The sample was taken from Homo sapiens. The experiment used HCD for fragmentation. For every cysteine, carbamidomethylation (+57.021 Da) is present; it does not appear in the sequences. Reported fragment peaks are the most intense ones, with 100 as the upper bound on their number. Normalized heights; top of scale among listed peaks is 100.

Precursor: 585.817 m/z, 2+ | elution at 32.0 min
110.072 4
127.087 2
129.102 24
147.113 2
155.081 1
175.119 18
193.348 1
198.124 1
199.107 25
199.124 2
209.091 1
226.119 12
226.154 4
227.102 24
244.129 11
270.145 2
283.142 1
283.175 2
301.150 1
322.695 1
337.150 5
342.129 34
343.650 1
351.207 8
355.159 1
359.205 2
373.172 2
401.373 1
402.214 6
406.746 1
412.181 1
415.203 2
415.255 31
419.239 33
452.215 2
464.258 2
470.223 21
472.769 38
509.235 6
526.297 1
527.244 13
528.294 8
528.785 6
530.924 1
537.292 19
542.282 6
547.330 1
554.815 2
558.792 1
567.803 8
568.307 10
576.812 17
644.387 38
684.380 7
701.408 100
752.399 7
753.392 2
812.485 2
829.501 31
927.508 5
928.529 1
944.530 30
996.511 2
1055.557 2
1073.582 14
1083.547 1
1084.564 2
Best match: PEDKGPKPFR (confident, 99%)
Modifications: none
Calculated monoisotopic mass: 1169.6193 Da
Explained intensity: 81%
Backbone bonds with an ion: 8 of 9
Identified fragments: 175.12: y1; 419.24: y3; 547.33: y4; 644.39: y5; 322.70: y5^2; 701.41: y6; 351.21: y6^2; 829.50: y7; 415.26: y7^2; 944.53: y8; 472.77: y8^2; 537.29: y9^2; 227.10: b2; 342.13: b3; 470.22: b4; 527.24: b5; 752.40: b7; 996.51: b9; 402.21: y3-NH3; 684.38: y6-NH3; 406.75: y7-NH3^2; 927.51: y8-NH3; 464.26: y8-NH3^2; 1055.56: y9-H2O; 209.09: b2-H2O; 452.22: b4-H2O; 509.24: b5-H2O; 199.11: a2; 576.81: p-H2O^2; 127.09: int(GP-CO); 155.08: int(GP); 226.15: int(PK); 244.13: int(DK); 283.18: int(KGP); 301.15: int(DKG); 355.16: int(EDK-H2O); 373.17: int(EDK)